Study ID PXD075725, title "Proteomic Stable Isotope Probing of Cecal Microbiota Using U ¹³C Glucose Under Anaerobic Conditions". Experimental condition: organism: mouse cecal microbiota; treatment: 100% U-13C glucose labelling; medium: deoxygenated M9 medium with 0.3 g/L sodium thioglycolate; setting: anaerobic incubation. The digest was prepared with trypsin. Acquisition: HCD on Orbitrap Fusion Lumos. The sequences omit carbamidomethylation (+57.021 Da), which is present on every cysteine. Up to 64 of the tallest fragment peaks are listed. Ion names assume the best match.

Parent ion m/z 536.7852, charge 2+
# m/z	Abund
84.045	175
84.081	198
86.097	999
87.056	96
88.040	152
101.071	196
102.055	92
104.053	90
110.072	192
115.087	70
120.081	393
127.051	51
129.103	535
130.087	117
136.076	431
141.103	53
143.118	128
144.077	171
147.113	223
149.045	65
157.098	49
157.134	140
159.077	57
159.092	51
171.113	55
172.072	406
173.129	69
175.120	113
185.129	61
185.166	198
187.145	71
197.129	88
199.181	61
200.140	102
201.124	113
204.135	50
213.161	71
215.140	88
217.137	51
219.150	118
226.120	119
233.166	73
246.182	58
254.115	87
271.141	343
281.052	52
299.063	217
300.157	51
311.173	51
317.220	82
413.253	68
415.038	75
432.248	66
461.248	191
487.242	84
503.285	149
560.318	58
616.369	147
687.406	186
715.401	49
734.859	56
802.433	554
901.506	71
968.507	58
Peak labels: [(147.113, "y1"), (246.182, "y2"), (317.220, "y3"), (432.248, "y4"), (503.285, "y5"), (616.369, "y6"), (687.406, "y7"), (802.433, "y8"), (901.506, "y9"), (172.072, "b2"), (271.141, "b3"), (129.103, "y1-H2O"), (130.087, "y1-NH3"), (254.115, "b3-NH3"), (87.056, "a1"), (144.077, "a2"), (143.118, "internal AV-CO"), (157.098, "internal GV"), (157.134, "internal AL-CO"), (171.113, "internal AV"), (185.129, "internal AL"), (300.157, "internal DAL"), (84.081, "K-NH3 immonium"), (86.097, "L/I immonium"), (88.040, "D immonium")]
Matches:
#1 NGVDALADAVK (99%)
Mods: none
Elemental formula: C45H77N13O17
Error: -0.2 ppm
Share of listed intensity explained: 55%
Backbone bonds with an ion: 9 of 10
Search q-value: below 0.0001
Order not shown by the fragments: N1-G2